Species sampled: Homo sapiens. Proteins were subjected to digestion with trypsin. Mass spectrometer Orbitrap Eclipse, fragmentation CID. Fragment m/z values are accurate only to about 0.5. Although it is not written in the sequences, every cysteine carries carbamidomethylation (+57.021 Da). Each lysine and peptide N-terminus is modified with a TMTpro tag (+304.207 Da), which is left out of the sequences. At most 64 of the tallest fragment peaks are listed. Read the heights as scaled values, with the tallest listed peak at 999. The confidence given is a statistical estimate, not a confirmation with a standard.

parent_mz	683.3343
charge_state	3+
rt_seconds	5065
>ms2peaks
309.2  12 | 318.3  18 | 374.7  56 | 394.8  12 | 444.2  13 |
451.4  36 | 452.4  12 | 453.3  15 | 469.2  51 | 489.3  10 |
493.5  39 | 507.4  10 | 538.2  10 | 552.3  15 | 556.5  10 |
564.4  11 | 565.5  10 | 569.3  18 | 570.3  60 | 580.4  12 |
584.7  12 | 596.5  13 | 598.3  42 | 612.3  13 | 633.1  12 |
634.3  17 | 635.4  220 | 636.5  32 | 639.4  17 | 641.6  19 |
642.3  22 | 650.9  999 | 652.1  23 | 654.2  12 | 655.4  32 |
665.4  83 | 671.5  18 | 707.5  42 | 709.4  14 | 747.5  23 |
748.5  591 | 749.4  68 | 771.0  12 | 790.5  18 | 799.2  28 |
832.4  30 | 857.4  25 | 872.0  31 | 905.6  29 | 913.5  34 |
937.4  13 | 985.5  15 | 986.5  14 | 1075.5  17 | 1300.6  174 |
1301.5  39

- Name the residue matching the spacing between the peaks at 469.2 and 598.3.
  A residue mass of 129.0, that of glutamate (E), matches the observed gap of 129.1.

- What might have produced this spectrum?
  TTQIPQW(+31.99)CVEYMR
Probability: 90%

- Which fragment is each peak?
  469.2: y3
598.3: y4
857.4: y6
1075.5: y7
1300.6: y9
650.9: y9^2+
707.5: y10^2+
635.4: b3
748.5: b4
374.7: b4^2+
872.0: b11^2+
636.5: b3 M+1
749.4: b4 M+1
1301.5: y9 M+1

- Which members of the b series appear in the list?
  b3, b4 and b11.

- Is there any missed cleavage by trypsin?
  None present.

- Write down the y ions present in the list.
  y3, y4, y6, y7, y9 and y10.